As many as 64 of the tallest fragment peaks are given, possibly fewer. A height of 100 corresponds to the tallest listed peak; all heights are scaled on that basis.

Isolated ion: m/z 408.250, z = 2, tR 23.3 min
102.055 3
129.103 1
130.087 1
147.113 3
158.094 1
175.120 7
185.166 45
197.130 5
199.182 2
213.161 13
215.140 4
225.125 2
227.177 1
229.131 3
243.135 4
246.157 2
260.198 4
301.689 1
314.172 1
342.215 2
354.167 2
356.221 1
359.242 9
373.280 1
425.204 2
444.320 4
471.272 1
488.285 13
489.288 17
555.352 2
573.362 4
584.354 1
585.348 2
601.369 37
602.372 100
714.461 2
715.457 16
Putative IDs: {"ELEAILK": 0.90}
Modified residues: none; Elemental formula: C37H66N8O12; Explained intensity: 12%; Bond coverage: 5 of 6; Neutral mass: 814.485 Da; Order not fixed by the main ion series: E1-L2
Marked peaks: 147.113 is y1 +K | 260.198 is y2 +L | 373.280 is y3 +I | 444.320 is y4 +A | 573.362 is y5 +E | 243.135 is b2 +EL | 129.103 is y1-H2O | 130.087 is y1-NH3 | 555.352 is y5-H2O | 225.125 is b2-H2O | 354.167 is b3-H2O | 425.204 is b4-H2O | 102.055 is a1 | 215.140 is a2

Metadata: Species in the dataset: Nitratidesulfovibrio vulgaris str. Hildenborough and Methanococcus maripaludis S2. Experimental condition: material: whole cells; medium: CCMA medium, anaerobic, 37 °C; time: stationary phase. Enzyme used for proteolysis: trypsin. Which instrument and fragmentation? Orbitrap Exploris 480 and HCD.